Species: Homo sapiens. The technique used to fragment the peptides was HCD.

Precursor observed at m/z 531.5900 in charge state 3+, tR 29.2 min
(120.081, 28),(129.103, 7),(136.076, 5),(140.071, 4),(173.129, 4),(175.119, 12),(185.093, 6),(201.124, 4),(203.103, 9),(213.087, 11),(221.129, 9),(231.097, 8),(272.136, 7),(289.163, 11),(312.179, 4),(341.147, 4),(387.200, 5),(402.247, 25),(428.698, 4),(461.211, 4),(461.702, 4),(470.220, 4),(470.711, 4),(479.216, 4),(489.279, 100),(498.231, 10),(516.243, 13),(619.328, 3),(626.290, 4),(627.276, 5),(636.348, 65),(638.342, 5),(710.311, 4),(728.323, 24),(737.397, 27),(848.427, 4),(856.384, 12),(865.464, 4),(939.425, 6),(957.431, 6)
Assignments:
y4: 489.28
y5: 636.35
immonium F: 120.08
y6: 737.40
y3: 402.25
b6: 728.32
b4: 516.24
y1: 175.12
b7: 856.38
y2: 289.16
b2-H2O: 213.09
b4-H2O: 498.23
a2: 203.10
b2: 231.10
y2-NH3: 272.14
b8: 957.43
b8-H2O: 939.43
b3: 387.20
b8++: 479.22
b6-H2O: 710.31
y7-NH3: 848.43
internal SL-CO: 173.13
internal SL: 201.12
internal PDQ: 341.15
b7++: 428.70
y5-NH3: 619.33
Best hit: TEREPDQTFSLNR
Confidence: 90%
Mods: none
Molecular formula: C66H105N21O25
Intensity explained: 86%
Cleavages seen: 10 of 12